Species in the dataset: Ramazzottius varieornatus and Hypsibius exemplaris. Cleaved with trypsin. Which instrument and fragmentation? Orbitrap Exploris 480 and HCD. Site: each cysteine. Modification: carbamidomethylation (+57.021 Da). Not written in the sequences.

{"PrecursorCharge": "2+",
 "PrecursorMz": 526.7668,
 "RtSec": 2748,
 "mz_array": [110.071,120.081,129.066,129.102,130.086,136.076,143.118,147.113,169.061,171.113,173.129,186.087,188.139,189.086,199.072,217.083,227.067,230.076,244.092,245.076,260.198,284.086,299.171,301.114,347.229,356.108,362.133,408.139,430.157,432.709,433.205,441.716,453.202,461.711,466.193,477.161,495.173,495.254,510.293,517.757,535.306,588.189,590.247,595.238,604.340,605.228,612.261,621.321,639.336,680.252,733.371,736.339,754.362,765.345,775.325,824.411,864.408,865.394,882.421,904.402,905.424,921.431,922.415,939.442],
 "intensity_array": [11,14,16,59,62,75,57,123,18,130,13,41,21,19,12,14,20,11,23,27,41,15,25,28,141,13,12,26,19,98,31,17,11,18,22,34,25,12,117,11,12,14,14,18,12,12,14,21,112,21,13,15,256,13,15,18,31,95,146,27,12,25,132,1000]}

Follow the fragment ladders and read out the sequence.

For the precursor at m/z 526.7668 in charge state 2+, the neutral mass is 1051.519 Da.

Start at 19.018 (water plus a proton) and follow the y series from the C-terminus:
y1 147.113: +128.095 = K
y2 260.198: +113.085 = L/I
y3 347.229: +87.031 = S
y4 510.293: +163.064 = Y
y5 639.336: +129.043 = E
y6 754.362: +115.026 = D
y7 882.421: +128.059 = Q
y8 939.442: +57.021 = G
The gap from the last y ion to the whole peptide (MH+) is 113.08, which corresponds to L/I

b series (read from the N-terminus; start 1.007, a proton):
b2 171.113: +170.106 = a gap that may be A + V, or G + L/I (this step gives no order)
b3 299.171: +128.058 = Q

The peptide IGQDEYSIK is the match, with a theoretical mass of 1051.519 Da. The masses do not tell L from I, so that choice is not read from the ladders.

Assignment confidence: confident
Labelled peaks: 129.102 is y1-H2O | 130.086 is y1-NH3 | 136.076 is imm Y | 143.118 is a2 | 147.113 is y1 | 171.113 is b2 | 186.087 is int. GQ | 217.083 is int. DE-CO | 227.067 is int. DE-H2O | 244.092 is int. QD | 245.076 is int. DE | 260.198 is y2 | 299.171 is b3 | 301.114 is int. GQD | 347.229 is y3 | 408.139 is int. DEY | 430.157 is int. GQDE | 432.709 is y7-H2O(2+) | 433.205 is y7-NH3(2+) | 441.716 is y7(2+) | 461.711 is y8-NH3(2+) | 495.173 is int. DEYS | 510.293 is y4 | 517.757 is prec-H2O(2+) | 621.321 is y5-H2O | 639.336 is y5 | 754.362 is y6 | 775.325 is b7-H2O | 864.408 is y7-H2O | 865.394 is y7-NH3 | 882.421 is y7 | 921.431 is y8-H2O | 922.415 is y8-NH3 | 939.442 is y8